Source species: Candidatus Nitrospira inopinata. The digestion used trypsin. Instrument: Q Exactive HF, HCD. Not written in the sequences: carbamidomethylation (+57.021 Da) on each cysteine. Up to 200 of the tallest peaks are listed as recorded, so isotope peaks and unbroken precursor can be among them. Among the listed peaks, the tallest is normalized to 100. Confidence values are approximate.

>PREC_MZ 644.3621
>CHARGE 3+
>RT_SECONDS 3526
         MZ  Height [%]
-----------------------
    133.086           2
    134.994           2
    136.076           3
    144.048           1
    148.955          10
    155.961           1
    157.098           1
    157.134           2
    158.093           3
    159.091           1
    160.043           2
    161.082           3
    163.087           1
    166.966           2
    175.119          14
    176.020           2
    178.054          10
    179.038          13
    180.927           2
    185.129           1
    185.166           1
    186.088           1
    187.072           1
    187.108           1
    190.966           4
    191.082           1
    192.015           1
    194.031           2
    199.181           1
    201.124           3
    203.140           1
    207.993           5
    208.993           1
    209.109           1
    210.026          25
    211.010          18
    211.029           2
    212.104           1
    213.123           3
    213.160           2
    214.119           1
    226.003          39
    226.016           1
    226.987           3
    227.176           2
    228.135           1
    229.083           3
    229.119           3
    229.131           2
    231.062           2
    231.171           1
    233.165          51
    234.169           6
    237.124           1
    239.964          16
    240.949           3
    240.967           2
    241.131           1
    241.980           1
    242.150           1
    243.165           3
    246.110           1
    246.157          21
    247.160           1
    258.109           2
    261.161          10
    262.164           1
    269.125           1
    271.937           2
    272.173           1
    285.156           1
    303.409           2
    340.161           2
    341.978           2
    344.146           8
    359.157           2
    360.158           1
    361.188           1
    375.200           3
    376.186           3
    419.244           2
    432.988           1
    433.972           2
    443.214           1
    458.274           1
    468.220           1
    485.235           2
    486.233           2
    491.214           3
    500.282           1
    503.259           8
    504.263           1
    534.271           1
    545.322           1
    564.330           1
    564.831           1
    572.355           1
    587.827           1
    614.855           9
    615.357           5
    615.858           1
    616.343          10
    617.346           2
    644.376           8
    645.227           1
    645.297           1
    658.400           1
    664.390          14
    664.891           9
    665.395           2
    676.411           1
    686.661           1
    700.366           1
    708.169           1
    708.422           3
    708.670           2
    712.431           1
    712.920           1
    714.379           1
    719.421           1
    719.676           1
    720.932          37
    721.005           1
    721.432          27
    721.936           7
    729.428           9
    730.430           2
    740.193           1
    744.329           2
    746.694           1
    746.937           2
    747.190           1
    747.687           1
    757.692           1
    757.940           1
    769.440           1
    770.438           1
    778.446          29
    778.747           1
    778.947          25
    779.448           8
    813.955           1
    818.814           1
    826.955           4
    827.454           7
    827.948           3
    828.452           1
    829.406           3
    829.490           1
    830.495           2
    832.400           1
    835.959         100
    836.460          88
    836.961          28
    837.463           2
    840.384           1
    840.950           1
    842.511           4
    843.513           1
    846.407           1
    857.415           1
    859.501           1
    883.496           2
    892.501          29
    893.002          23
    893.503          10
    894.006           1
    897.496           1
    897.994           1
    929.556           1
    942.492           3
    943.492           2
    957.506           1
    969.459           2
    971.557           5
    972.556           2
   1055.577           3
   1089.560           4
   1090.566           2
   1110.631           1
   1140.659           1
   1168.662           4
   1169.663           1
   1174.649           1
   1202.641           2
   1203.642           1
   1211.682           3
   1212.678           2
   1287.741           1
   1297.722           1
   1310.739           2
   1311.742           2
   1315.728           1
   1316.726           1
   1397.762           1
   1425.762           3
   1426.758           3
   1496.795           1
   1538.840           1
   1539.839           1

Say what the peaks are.
- y1, 175.12
- y2, 246.16
- y3, 375.20
- y4, 503.26
- y5, 616.34
- y6, 729.43
- y7, 842.51
- y8, 971.56
- y9^2+, 564.33
- y10^2+, 614.86
- y11^2+, 664.39
- y12^2+, 720.93
- y13^2+, 778.45
- y14^2+, 835.96
- y15^2+, 892.50
- b2, 261.16
- b3, 376.19
- b4, 491.21
- b9, 1089.56
- b10, 1202.64
- b11, 1315.73
- y1-NH3, 158.09
- y2-NH3, 229.13
- y9-NH3, 1110.63
- y10-NH3, 1211.68
- y11-NH3, 1310.74
- y13-H2O^2+, 769.44
- y14-H2O^2+, 826.96
- y15-H2O^2+, 883.50
- b11-H2O, 1297.72
- a2, 233.17
- a10, 1174.65
- a11, 1287.74
- LV-CO internal, 185.17
- LL-CO internal, 199.18
- VT internal, 201.12
- LV internal, 213.16
- LL internal, 227.18
- LD internal, 229.12
- DD internal, 231.06
- LQ internal, 242.15
- QE internal, 258.11
- LDD internal, 344.15
- DDLV internal, 443.21
- TREL internal, 500.28
- a2 iso1, 234.17
- y2 iso1, 247.16
- b2 iso1, 262.16
- y4 iso1, 504.26
- y9^2+ iso1, 564.83
- y10^2+ iso1, 615.36
- y10^2+ iso2, 615.86
- y5 iso1, 617.35
- y11^2+ iso1, 664.89
- y11^2+ iso2, 665.40
- y12^2+ iso1, 721.43
- y12^2+ iso2, 721.94
- y6 iso1, 730.43
- y13^2+ iso1, 778.95
- y13^2+ iso2, 779.45
- y14-H2O^2+ iso1, 827.45
- y14^2+ iso1, 836.46
- y14^2+ iso2, 836.96
- y14^2+ iso3, 837.46
- y7 iso1, 843.51
- y15^2+ iso1, 893.00
- y15^2+ iso2, 893.50
- y15^2+ iso3, 894.01
- y8 iso1, 972.56
- b9 iso1, 1090.57
- b10 iso1, 1203.64
- y10-NH3 iso1, 1212.68
- y11-NH3 iso1, 1311.74
- b11 iso1, 1316.73

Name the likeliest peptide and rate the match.
1) FLDDLVTRELLLQEAR (confidence 99%)

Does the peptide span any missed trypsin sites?
1 in total, after R8.

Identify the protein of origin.
peptidylprolyl isomerase (NITINOP_1468, A0A0S4KVQ5), residues 91 to 106.

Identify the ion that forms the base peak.
The ion y14^2+ gives the peak at m/z 835.959; it corresponds to the last 14 residues (DDLVTRELLLQEAR), charge 2+.